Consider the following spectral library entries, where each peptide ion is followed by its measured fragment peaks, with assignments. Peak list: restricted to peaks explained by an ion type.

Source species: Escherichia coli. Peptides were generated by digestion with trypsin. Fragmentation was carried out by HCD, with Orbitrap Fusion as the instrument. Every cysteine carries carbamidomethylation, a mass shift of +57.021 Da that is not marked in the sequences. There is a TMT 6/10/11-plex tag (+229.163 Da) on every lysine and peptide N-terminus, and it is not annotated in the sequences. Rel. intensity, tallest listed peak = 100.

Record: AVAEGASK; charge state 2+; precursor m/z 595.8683
273.219/41 <a1>
301.213/100 <b1>
372.287/29 <a2>
376.282/29 <y1>
400.282/74 <b2>
443.324/7 <a3>
463.314/36 <y2>
471.319/45 <b3>
534.351/18 <y3>
572.367/13 <a4>
586.862/14 <precursor-H2O++>
591.373/68 <y4>
600.361/46 <b4>
657.383/28 <b5>
700.425/10 <a6>
702.404/8 <y5-H2O>
720.415/40 <y5>
728.420/28 <b6>
787.457/4 <a7>
791.452/79 <y6>
815.452/16 <b7>
890.520/50 <y7>
Conf.: 0.99

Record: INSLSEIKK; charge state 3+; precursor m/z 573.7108
315.265/31 <a1>
343.260/40 <b1>
367.277/8 <y2++>
376.282/48 <y1>
423.818/38 <y3++>
457.303/15 <b2>
488.340/8 <y4++>
531.856/23 <y5++>
544.335/17 <b3>
567.706/23 <precursor-H2O+++>
568.037/36 <precursor-NH3+++>
588.398/11 <y6++>
631.914/21 <y7++>
657.419/13 <b4>
672.424/21 <b8++>
680.424/7 <y8-NH3++>
688.935/100 <y8++>
733.546/13 <y2>
744.451/9 <b5>
846.629/8 <y3>
873.493/26 <b6>
986.576/12 <b7>
1062.703/15 <y5>
Conf.: 0.99

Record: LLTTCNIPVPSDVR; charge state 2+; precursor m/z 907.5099
158.092/3 <y1-NH3>
169.133/2 <int PV-CO>
175.119/19 <y1>
197.128/2 <int PV>
257.160/6 <y2-NH3>
274.187/100 <y2>
275.081/2 <int CN>
300.119/8 <int PSD>
389.214/2 <y3>
399.187/5 <int VPSD>
496.239/2 <int PVPSD>
556.272/13 <y5-NH3>
573.299/14 <y5>
640.429/3 <b4-H2O>
658.440/7 <b4>
752.393/4 <y7-NH3>
769.419/24 <y7>
818.470/9 <b5>
882.504/5 <y8>
898.502/5 <precursor-H2O++>
904.517/7 <a6>
932.512/38 <b6>
979.518/2 <y9-NH3>
996.546/4 <y9>
1017.601/10 <a7>
1045.596/29 <b7>
1142.650/3 <b8>
1156.577/8 <y10>
1241.718/8 <b9>
1257.624/9 <y11>
1358.671/17 <y12>
1453.750/2 <y13-H2O>
1471.755/17 <y13>
1540.828/7 <b12>
Conf.: 0.99